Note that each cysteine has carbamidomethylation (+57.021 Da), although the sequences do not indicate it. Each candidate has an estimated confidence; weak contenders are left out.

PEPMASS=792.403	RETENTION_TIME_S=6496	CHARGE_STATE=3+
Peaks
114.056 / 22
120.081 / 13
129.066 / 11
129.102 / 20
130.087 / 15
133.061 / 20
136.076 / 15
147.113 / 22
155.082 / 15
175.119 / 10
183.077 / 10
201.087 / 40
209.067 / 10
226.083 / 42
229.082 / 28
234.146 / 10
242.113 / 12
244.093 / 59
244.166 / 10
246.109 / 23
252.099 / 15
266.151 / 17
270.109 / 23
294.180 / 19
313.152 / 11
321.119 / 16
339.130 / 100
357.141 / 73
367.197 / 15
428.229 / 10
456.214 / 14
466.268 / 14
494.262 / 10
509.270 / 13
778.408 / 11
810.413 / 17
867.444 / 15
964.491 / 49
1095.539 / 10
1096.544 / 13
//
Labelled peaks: 147.113 (y1 +K), 234.146 (y2 +S), 509.270 (y5 +GFA), 810.413 (y8 +PGF), 867.444 (y9 +G), 964.491 (y10 +P), 114.056 (b1 +(ac)-A), 201.087 (b2 +S), 129.102 (y1-18), 130.087 (y1-17), 183.077 (b2-18), 270.109 (b3-18), 357.141 (b4-18), 456.214 (b5-18), 266.151 (int(PPA)), 294.180 (int(VPP)), 367.197 (int(PPAT)), 466.268 (int(PPATV)), 120.081 (F immonium)
Peptide call: (ac)-ASSSVPPATVSAATAAPGPGFGFASK
How sure: 90%
Close rivals: none in contention
Mods: acetylation on the N-terminus | Backbone bonds with an ion: 8 of 25 | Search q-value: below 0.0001 | Protein match: Phosphatidylinositol 5-phosphate 4-kinase type-2 gamma (PIP4K2C, A0ABI7Z5Z7) | Position in protein: 2-27 | Organism: Felis catus | Observed mass: 2374.187 Da | Order not shown by the fragments: S3-A16, P19-F21, G22-A24

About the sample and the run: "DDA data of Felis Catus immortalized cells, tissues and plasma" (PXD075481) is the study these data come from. The biological source of the sample is Felis catus. Sample details: material: brain tissue; health: healthy. Digestion was done with trypsin. Mass spectrometer Q Exactive HF, fragmentation HCD.